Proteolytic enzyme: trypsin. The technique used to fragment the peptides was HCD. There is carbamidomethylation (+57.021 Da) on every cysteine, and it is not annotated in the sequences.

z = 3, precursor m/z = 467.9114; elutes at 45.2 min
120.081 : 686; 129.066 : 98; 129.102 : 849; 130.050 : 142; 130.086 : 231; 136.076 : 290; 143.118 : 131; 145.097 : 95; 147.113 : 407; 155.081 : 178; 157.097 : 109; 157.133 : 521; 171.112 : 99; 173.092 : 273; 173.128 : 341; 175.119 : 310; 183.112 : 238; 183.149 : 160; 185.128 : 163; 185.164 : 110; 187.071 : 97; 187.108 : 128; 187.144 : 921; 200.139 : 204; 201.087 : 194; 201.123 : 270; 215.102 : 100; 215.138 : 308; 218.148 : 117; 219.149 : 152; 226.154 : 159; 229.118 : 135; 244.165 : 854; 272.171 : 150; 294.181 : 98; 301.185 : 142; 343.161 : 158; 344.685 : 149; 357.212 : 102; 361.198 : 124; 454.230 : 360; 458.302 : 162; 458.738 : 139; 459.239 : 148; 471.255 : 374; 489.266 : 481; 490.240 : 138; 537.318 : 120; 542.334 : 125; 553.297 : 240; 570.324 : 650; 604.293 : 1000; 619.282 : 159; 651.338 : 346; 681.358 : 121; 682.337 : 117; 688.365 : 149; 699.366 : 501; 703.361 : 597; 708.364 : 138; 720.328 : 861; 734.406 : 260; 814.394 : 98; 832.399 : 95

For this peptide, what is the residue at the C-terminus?
K, lysine.

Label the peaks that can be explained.
y1-H2O at 129.10; y1-NH3 at 130.09; y1 at 147.11; y2-H2O at 226.15; y2 at 244.17; VEN internal at 343.16; b3 at 357.21; b4-NH3 at 454.23; b4 at 471.26; y5 at 489.27; b5-NH3 at 553.30; b5 at 570.32; y6 at 604.29; b6-H2O at 681.36; b6-NH3 at 682.34; b6 at 699.37; y7 at 703.36; y8-H2O at 814.39; y8 at 832.40

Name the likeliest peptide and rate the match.
KVENVEVDGSTPK
Confidence: very strong
Alternative assignments: none

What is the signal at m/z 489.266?
m/z 489.266 is labelled y5, which refers to the last 5 residues (GSTPK), charge 1+.

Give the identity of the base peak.
The signal at m/z 604.293 is annotated y6: the last 6 residues (DGSTPK), charge 1+.

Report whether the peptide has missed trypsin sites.
Cleavage was missed after K1, for a total of 1.

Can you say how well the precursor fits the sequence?
Calculated m/z: 467.9122; error: -1.7 ppm.